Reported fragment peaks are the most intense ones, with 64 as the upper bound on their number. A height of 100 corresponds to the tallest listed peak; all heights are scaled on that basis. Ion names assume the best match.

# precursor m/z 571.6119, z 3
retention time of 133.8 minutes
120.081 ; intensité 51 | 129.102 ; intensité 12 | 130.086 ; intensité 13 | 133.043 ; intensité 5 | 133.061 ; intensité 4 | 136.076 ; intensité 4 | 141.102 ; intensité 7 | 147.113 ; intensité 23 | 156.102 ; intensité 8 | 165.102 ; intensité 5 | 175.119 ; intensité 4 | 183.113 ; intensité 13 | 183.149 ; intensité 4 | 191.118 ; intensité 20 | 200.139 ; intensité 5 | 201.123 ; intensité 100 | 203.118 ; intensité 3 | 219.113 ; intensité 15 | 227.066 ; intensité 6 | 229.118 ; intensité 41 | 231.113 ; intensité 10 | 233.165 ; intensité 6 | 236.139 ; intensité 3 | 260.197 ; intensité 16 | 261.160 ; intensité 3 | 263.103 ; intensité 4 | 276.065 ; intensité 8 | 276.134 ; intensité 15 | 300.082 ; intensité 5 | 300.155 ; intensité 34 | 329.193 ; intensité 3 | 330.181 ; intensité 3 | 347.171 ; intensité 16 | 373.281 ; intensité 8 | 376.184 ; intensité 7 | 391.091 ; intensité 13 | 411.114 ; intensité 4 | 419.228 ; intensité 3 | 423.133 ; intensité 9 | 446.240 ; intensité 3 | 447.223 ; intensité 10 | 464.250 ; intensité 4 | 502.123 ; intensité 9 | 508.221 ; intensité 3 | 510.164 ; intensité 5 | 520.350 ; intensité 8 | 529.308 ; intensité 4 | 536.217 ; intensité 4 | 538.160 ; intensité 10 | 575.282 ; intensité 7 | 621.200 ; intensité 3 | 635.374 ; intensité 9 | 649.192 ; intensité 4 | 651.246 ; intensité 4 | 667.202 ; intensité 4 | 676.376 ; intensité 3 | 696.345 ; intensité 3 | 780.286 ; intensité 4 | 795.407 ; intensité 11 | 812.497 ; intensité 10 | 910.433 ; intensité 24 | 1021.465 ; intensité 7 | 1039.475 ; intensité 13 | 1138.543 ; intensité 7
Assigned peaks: {"y1": 147.113, "y2": 260.197, "y3": 373.281, "y4": 520.350, "y5": 635.374, "y6": 795.407, "y7": 910.433, "y8": 1039.475, "y9": 1138.543, "b2": 229.118, "b3": 300.155, "b4": 447.223, "b5": 575.282, "y1-H2O": 129.102, "y1-NH3": 130.086, "y8-H2O": 1021.465, "a2": 201.123, "a4": 419.228, "internal AF-CO": 191.118, "internal AF": 219.113, "internal FI-CO": 233.165, "internal FI": 261.160, "internal DF": 263.103, "internal DC[Carbamidomethyl]": 276.065, "internal FQ": 276.134, "internal AFQ": 347.171, "internal DFI": 376.184, "internal DC[Carbamidomethyl]D": 391.091, "internal C[Carbamidomethyl]DF": 423.133, "internal AFQV": 446.240, "internal C[Carbamidomethyl]DFI": 536.217, "internal DC[Carbamidomethyl]DF": 538.160, "F immonium": 120.081, "C(cam) immonium": 133.043}
Putative peptide: DIAFQVEDC[Carbamidomethyl]DFIIK (confidence 0.99)
Modified residues: carbamidomethylation on C9 | Monoisotopic mass: 1711.8127 Da | Mass error: +0.7 ppm | Explained intensity: 78% | Protein: 4-hydroxyphenylpyruvate dioxygenase (hpda, A0A8C4GVK9) | Position in protein: 95-108 | Taxon: Dicentrarchus labrax | Neutral mass: 1711.814 Da | Stretches of unproven order: D1-I2

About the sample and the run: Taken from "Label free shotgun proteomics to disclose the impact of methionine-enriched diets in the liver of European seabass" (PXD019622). The sample comes from Dicentrarchus labrax. The proteins had been digested by trypsin. Instrument of acquisition: Q Exactive.